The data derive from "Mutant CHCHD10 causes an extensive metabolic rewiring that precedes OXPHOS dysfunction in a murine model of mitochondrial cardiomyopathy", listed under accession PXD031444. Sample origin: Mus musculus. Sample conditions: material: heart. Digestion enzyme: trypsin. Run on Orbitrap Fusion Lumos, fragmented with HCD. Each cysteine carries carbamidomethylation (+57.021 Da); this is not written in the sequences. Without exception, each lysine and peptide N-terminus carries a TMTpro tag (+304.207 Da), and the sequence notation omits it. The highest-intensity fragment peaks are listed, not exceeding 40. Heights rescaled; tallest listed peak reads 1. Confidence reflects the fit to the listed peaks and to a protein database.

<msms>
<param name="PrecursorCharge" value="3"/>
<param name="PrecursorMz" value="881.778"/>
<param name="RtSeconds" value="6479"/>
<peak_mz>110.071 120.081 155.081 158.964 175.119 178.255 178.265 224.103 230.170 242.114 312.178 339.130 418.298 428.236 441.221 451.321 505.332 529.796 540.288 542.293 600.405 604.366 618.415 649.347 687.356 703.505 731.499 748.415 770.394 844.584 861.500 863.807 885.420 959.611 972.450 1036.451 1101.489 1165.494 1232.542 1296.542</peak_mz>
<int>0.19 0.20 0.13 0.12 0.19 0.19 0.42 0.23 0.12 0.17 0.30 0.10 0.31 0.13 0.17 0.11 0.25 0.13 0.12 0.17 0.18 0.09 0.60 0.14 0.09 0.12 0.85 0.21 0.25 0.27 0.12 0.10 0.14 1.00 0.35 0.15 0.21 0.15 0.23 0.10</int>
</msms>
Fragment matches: y1 = 175.119, y2 = 312.178, y3 = 441.221, y4 = 540.288, y5 = 687.356, y8 = 1036.451, y9 = 1165.494, y10 = 1296.542, b1 = 418.298, b2 = 505.332, b3 = 618.415, b4 = 731.499, b5 = 844.584, b6 = 959.611, y6-CH4SO = 770.394, y7-CH4SO = 885.420, y8-CH4SO = 972.450, y9-CH4SO = 1101.489, y10-CH4SO = 1232.542, b3-H2O = 600.405, a4 = 703.505, internal PG = 155.081, internal PGS-H2O = 224.103, internal PGS = 242.114, imm H = 110.071, imm F = 120.081
Peptide call: ISLLLDPGSFMESDM(ox)FVEHR (99%)
Molecular formula: C111[13C]7H184N26[15N]2O36S2 | Bonds covered: 14 of 19 | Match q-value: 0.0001 | Taxon: Mus musculus | Observed mass: 2642.312 Da